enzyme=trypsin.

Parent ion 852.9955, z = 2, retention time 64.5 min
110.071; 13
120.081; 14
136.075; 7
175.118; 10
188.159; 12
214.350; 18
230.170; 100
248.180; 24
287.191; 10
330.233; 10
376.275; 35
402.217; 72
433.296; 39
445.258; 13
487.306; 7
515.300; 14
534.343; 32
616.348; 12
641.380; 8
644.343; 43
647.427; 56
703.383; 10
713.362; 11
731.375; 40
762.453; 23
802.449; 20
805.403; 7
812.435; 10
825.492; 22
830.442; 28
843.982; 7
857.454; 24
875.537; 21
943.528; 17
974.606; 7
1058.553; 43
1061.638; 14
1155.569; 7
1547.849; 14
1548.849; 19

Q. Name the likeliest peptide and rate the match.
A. (+229.16)-GDLESVLDLTGK(+229.16) 99%

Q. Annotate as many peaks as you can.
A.
230.170	cleaved tag
402.217	b2
647.427	y4
644.343	b4
1058.553	b8
731.375	b5
433.296	y2
376.275	y1
534.343	y3
830.442	b6
762.453	y5
875.537	y6
802.449	a6
943.528	b7
1061.638	y8
515.300	b3
616.348	a4
713.362	b5-H2O
812.435	b6-H2O
287.191	b1
703.383	a5
843.982	p-H2O²⁺
487.306	a3
974.606	y7

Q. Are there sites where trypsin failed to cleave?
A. It has none.